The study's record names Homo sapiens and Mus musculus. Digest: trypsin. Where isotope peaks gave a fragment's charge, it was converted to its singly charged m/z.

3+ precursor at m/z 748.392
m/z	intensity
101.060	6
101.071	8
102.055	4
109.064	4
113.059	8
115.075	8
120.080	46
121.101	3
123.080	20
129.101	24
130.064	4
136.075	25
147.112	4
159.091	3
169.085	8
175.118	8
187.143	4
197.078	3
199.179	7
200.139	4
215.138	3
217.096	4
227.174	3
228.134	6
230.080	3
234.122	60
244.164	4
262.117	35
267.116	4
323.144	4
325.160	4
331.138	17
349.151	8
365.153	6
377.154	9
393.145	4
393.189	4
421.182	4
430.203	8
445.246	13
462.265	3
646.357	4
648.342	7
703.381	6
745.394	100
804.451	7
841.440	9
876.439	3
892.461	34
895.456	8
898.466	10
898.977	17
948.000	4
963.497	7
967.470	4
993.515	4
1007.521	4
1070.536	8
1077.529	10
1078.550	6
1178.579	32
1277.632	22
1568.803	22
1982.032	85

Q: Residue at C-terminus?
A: It is arginine (R).

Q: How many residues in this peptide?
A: Length: 19 residues.

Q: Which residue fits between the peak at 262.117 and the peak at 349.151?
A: Gap 87.034: serine (S), residue mass 87.032.

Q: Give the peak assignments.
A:
101.071,imm(Q)
120.080,imm(F)
136.075,imm(Y)
159.091,imm(W)
175.118,y1
200.139,internal NL-CO
228.134,internal NL
234.122,a2
262.117,b2
331.138,b3-H2O
349.151,b3
430.203,b4-H2O
445.246,y4-NH3
462.265,y4
648.342,y5
703.381,y12++
745.394,y6
841.440,y14++
892.461,y7
898.466,y15++
948.000,y16++
1077.529,y9
1178.579,y10
1277.632,y11
1568.803,y13
1982.032,y17

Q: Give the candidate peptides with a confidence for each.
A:
- NFSVNLYKVTGQFPWSSLR | very strong, 99%

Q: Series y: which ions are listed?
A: y1, y4, y5, y6, y7, y9, y10, y11, y12, y13, y14, y15, y16 and y17.

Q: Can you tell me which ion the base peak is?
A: m/z 745.394 is assigned as y6, that is, the last 6 residues (PWSSLR), charge 1+.

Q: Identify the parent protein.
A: Sorting and assembly machinery component 50 homolog (SAMM50, Q9Y512, Homo sapiens), residues 187 to 205; number of other genes with the same peptide: 1.